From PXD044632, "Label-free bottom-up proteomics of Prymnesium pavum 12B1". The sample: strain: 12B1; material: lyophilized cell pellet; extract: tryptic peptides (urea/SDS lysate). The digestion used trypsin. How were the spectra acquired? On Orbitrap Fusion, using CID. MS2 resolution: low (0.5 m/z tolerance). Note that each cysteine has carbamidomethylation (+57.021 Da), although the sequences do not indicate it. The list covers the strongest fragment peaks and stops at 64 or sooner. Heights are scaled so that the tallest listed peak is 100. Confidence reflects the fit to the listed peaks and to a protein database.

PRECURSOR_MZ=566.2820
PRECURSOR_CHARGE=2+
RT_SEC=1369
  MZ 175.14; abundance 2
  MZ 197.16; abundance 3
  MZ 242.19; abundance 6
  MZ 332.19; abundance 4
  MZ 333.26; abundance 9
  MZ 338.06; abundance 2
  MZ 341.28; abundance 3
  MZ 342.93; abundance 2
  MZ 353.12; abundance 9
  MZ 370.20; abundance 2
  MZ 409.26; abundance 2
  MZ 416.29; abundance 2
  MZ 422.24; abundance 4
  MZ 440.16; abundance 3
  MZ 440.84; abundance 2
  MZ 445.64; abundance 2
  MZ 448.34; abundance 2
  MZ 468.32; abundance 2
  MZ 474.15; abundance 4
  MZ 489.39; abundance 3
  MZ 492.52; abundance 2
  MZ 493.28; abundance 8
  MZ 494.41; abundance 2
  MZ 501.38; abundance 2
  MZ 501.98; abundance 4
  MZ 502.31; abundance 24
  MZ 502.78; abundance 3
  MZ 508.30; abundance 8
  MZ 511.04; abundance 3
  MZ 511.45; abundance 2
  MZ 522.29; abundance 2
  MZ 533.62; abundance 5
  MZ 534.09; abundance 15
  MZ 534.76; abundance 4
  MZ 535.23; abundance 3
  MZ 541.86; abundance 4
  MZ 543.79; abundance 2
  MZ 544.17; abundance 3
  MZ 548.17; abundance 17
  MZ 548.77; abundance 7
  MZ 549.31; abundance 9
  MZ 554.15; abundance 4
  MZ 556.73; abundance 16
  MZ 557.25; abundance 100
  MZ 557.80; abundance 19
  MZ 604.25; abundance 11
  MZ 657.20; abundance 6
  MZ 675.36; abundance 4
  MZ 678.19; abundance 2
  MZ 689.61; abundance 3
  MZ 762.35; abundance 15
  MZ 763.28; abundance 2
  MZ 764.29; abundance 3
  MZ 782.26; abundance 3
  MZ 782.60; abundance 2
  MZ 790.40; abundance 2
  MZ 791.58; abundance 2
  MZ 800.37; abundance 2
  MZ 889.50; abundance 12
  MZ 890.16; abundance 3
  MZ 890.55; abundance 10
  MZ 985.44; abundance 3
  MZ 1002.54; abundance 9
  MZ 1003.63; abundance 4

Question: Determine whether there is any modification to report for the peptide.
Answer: No.

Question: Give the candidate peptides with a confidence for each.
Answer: QLQSADGVGEK - confident, 99%

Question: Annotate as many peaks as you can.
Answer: y3 = 333.26, y5 = 489.39, y6 = 604.25, y7 = 675.36, y8 = 762.35, y10²⁺ = 502.31, b2 = 242.19, b3 = 370.20, b3-NH3 = 353.12, b4-NH3 = 440.16, precursor-H2O²⁺ = 557.25, y8 iso1 = 763.28

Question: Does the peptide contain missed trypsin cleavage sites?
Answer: The peptide contains none.

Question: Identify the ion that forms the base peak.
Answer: The peak at m/z 557.25 belongs to precursor-H2O²⁺, i.e. the whole peptide after loss of water.

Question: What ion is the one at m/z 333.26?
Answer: The ion y3 gives the peak at m/z 333.26; it corresponds to the last 3 residues (GEK), charge 1+.

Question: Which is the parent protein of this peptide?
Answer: Uncharacterized protein (AB1Y20_004428, A0AB34IYE7), residues 298 to 308.